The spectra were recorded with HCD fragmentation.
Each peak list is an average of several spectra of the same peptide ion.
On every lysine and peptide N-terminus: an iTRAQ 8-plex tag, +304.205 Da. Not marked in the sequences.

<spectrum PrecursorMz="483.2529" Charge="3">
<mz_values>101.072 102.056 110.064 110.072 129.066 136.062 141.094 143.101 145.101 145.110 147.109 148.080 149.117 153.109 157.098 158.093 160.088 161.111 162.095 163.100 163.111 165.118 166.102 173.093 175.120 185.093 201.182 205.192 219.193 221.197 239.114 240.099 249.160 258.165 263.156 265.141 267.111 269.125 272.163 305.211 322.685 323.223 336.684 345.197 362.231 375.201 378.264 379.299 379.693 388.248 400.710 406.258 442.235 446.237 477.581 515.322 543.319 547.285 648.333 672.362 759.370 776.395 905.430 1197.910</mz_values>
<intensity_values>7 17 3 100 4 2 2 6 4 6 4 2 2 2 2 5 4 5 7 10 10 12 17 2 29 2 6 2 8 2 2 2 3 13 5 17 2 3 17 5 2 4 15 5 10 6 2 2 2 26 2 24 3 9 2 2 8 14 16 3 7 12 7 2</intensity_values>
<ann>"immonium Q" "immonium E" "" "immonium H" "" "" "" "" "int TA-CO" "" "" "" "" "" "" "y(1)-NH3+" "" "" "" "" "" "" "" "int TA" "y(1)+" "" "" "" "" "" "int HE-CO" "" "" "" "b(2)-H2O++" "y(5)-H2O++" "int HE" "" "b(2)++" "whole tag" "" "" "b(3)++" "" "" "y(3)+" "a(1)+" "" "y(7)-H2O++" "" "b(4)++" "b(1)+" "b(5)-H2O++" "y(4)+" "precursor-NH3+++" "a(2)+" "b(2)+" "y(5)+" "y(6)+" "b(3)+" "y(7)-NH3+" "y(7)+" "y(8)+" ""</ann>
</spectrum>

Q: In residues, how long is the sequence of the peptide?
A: Its length is 10 residues.

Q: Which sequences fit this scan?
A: THEQTTAAER
Certainty: confident

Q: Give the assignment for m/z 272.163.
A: The identity of the m/z 272.163 peak is b(2)++: the first 2 residues (TH), charge 2+.

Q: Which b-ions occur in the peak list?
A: b1, b2, b3 and b4.